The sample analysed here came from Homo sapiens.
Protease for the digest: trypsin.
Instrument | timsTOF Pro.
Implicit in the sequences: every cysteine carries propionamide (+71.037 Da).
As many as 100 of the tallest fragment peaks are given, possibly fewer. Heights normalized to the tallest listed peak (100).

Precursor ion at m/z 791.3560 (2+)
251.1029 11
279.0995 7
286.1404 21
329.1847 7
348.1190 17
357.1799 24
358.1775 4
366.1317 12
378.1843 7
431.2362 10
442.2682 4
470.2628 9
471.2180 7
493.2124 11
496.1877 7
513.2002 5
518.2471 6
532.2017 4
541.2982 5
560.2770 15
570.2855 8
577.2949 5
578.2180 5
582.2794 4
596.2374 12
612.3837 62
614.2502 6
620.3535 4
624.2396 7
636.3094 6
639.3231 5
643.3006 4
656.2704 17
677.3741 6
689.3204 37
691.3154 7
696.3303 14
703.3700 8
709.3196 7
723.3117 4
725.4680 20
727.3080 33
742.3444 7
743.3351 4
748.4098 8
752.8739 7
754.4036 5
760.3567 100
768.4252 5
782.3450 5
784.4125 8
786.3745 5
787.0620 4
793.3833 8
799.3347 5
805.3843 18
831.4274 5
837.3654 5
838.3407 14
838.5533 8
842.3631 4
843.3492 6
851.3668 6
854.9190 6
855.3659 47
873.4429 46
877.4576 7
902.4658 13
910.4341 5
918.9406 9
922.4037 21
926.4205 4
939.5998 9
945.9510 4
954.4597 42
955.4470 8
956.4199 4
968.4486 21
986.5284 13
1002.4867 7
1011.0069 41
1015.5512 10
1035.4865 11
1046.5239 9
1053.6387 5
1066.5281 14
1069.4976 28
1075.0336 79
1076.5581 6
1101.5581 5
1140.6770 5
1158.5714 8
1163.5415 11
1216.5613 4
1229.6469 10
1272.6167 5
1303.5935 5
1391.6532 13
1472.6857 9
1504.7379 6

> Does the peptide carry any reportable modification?
No.

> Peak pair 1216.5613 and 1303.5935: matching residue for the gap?
Gap of 87.0322 observed, consistent with residue mass 87.0320 for serine (S).

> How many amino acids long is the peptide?
The peptide has 13 residues.

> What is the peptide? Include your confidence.
DYSFTIQAYDCGK (confident)

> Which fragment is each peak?
251.1029 = a2, 279.0995 = b2, 348.1190 = b3-H2O, 366.1317 = b3, 378.1843 = y3, 493.2124 = y4, 513.2002 = b4, 596.2374 = b5-H2O, 614.2502 = b5, 643.3006 = y11-H2O++, 656.2704 = y5, 709.3196 = b6-H2O, 727.3080 = y6, 782.3450 = precursor-H2O++, 837.3654 = b7-H2O, 838.3407 = y7-NH3, 855.3659 = y7, 926.4205 = b8, 968.4486 = y8, 1069.4976 = y9, 1216.5613 = y10, 1303.5935 = y11

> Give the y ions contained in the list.
y3, y4, y5, y6, y7, y8, y9, y10 and y11.

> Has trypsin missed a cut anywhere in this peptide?
Count: 0.